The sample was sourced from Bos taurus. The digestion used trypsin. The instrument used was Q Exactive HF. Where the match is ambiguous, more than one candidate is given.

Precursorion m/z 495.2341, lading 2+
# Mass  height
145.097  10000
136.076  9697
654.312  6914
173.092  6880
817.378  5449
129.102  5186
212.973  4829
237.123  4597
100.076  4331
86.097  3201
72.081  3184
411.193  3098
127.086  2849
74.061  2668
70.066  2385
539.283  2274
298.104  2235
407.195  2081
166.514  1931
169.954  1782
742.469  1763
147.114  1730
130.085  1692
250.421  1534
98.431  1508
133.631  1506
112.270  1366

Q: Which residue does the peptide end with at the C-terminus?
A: K (lysine).

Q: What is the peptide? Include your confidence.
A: ATYDKLC(+47.98)K [probable]

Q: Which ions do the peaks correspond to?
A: 147.11 = y1, 298.10 = y2, 411.19 = y3, 539.28 = y4, 654.31 = y5, 817.38 = y6, 173.09 = b2, 129.10 = y1-H2O, 130.09 = y1-NH3, 145.10 = a2, 407.20 = int. YDK, 74.06 = T immonium, 86.10 = L/I immonium, 136.08 = Y immonium

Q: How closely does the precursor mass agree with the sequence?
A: Theoretical m/z 495.2341; mass error +0.1 ppm.

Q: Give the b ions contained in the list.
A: b2.

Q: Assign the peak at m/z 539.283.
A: m/z 539.283 is due to y4, that is, the last 4 residues (KLCK), charge 1+.

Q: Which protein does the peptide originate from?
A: Small ribosomal subunit protein eS25 (RPS25, Q56JX5), residues 53 to 60; the same sequence is also encoded elsewhere (other genes: 1).